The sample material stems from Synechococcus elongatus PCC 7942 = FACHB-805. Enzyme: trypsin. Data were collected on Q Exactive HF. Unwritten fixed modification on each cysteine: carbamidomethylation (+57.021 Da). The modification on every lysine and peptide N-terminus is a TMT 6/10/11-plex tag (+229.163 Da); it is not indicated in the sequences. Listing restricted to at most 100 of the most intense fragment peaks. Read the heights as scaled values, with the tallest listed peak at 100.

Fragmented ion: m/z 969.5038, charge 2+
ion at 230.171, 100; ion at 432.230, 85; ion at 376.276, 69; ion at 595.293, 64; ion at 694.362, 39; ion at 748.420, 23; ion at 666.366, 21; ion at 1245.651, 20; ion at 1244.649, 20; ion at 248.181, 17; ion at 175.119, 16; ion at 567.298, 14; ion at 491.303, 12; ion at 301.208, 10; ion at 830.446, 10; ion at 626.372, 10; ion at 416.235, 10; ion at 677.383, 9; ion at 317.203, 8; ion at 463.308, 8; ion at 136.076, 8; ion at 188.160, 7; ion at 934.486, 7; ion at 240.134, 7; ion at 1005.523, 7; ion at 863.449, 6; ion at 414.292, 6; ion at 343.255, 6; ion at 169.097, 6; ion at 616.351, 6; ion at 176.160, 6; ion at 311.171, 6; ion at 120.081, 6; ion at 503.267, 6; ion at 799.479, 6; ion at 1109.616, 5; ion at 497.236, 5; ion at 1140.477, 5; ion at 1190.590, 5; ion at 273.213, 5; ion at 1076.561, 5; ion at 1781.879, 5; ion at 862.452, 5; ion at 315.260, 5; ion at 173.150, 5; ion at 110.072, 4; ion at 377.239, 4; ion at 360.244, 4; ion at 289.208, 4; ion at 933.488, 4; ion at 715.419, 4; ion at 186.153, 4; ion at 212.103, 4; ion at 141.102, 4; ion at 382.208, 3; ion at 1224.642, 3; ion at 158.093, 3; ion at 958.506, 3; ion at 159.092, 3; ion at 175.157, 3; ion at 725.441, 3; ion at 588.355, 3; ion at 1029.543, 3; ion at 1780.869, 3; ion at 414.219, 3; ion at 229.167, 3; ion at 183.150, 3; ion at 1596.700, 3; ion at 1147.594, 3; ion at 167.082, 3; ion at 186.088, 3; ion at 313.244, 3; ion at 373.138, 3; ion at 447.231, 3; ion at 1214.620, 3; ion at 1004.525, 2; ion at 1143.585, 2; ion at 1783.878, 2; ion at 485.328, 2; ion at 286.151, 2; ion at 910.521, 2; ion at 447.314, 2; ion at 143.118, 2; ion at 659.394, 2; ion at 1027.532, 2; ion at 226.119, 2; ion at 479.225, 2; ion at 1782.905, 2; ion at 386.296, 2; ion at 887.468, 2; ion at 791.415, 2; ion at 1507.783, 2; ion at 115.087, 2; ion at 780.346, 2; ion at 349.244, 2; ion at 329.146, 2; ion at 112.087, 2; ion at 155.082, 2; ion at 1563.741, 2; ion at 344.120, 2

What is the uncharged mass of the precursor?
The calculation (m/z − 1.00728) × 2 returns 1936.993 Da.

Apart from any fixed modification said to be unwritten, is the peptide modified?
None.

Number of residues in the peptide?
14 amino acid residues.

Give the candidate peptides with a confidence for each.
- SDYVPAAAADAWDK - 0.99

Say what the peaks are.
136.076 imm Y; 141.102 int. PA-CO; 159.092 imm W; 169.097 int. PA; 230.171 intact tag; 240.134 int. PAA; 289.208 a1; 311.171 int. PAAA; 317.203 b1; 329.146 int. AAAD; 376.276 y1; 382.208 int. PAAAA; 414.219 b2-H2O; 432.230 b2; 491.303 y2; 497.236 int. PAAAAD; 503.267 y7++; 567.298 a3; 595.293 b3; 666.366 a4; 677.383 y3; 694.362 b4; 748.420 y4; 791.415 b5; 862.452 b6; 863.449 y5; 933.488 b7; 934.486 y6; 1004.525 b8; 1005.523 y7; 1076.561 y8; 1147.594 y9; 1190.590 b10; 1244.649 y10; 1245.651 y10 isotope

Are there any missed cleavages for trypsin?
There are none.

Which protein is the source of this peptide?
Carboxymethylenebutenolidase (Synpcc7942_0089, Q31S48), residues 222 to 235.

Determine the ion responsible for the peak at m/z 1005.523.
m/z 1005.523 is labelled y7, which refers to the last 7 residues (AADAWDK), charge 1+.